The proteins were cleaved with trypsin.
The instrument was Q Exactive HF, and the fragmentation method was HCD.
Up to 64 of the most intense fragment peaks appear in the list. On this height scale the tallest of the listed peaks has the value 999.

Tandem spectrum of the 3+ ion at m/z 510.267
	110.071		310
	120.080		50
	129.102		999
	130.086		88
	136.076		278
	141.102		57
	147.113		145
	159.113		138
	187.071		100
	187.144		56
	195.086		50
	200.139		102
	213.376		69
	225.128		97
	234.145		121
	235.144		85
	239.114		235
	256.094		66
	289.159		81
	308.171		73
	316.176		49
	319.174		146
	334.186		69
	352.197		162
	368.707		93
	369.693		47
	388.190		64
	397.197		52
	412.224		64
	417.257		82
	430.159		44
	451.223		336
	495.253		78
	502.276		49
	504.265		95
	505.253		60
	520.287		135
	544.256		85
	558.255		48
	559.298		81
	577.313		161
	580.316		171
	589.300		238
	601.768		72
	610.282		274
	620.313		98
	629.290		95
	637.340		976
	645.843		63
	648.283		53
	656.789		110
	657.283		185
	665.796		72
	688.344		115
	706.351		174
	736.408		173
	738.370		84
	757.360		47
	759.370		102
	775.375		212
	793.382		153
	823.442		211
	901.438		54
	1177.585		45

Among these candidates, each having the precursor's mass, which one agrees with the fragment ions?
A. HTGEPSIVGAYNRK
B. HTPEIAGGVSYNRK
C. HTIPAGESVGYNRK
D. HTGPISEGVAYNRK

Answer: C (HTIPAGESVGYNRK). Series b and y, matched ions: 5 for A, 9 for B, 22 for C and 5 for D.

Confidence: confident, 99%
Ion assignments: H immonium at 110.071 | y1-H2O at 129.102 | y1-NH3 at 130.086 | Y immonium at 136.076 | y1 at 147.113 | GE internal at 187.071 | b4++ at 225.128 | b2 at 239.114 | b6++ at 289.159 | y5++ at 319.174 | b3-H2O at 334.186 | b3 at 352.197 | y6++ at 368.707 | b8-H2O++ at 388.190 | b8++ at 397.197 | y7++ at 412.224 | y3 at 417.257 | b5-H2O at 502.276 | precursor-H2O+++ at 504.265 | y9++ at 505.253 | b5 at 520.287 | b6-H2O at 559.298 | b6 at 577.313 | y4 at 580.316 | y11++ at 589.300 | y5-NH3 at 620.313 | y5 at 637.340 | y12++ at 645.843 | b7-H2O at 688.344 | b7 at 706.351 | y6 at 736.408 | b8-H2O at 775.375 | b8 at 793.382 | y7 at 823.442 | y11 at 1177.585
Apparently also in the isolation window: AKQDADYKDNFSK, charge 3, m/z 510.58; its peaks: b2 at 200.139 | y2 at 234.145 | y4 at 495.253 | y5 at 610.282 | b6 at 629.290 | y7 at 901.438